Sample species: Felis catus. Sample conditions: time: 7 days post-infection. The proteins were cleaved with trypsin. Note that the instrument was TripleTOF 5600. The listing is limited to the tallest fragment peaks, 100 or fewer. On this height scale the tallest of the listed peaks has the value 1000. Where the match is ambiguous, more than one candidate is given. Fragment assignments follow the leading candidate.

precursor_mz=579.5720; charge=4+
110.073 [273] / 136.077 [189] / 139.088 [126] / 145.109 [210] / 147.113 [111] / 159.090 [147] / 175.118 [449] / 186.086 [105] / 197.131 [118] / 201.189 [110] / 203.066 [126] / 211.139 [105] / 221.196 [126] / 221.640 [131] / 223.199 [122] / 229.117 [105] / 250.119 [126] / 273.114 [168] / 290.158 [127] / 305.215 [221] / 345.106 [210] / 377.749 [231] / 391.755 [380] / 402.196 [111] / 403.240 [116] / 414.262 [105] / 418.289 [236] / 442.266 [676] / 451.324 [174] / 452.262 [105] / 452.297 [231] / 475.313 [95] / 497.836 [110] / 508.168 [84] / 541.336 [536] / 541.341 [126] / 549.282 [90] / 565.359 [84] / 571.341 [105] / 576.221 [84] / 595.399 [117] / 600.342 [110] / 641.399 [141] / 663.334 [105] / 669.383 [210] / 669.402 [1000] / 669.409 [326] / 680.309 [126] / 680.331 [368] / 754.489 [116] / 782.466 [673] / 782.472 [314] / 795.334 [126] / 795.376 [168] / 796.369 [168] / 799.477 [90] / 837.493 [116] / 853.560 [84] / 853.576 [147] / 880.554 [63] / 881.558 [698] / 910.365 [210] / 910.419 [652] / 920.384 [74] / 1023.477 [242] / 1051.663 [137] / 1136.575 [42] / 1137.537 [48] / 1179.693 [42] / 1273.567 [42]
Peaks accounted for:
imm(H): 110.073
imm(Y): 136.077
y1+: 175.118
b1++: 221.640
tag ion: 305.215
internal-DDN: 345.106
b1+: 442.266
internal-DDNY: 508.168
b2+: 541.341
a3+: 641.399
b3+: 669.402
y5+: 680.331
a4+: 754.489
b4+: 782.472
y6+: 795.376
a5+: 853.560
b5+: 881.558
y8+: 1023.477
b7+: 1051.663
y9+: 1136.575
b8+: 1179.693
What it could be:
1) [iTRAQ8plex]-HVQLVLGQLIDDNYLDR (99%)
PTMs: an iTRAQ 8-plex tag on the N-terminus; Monoisotopic mass: 2314.2588 Da; Share of listed intensity explained: 41%; Bonds covered: 11 of 16; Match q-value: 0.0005; Protein: E3 UFM1-protein ligase 1 (UFL1, A0ABI7WWA1); Position in protein: 106-122; Neutral mass: 2314.259 Da; Residues whose order the peaks leave open: L6-G7, I10-D11, N13-D16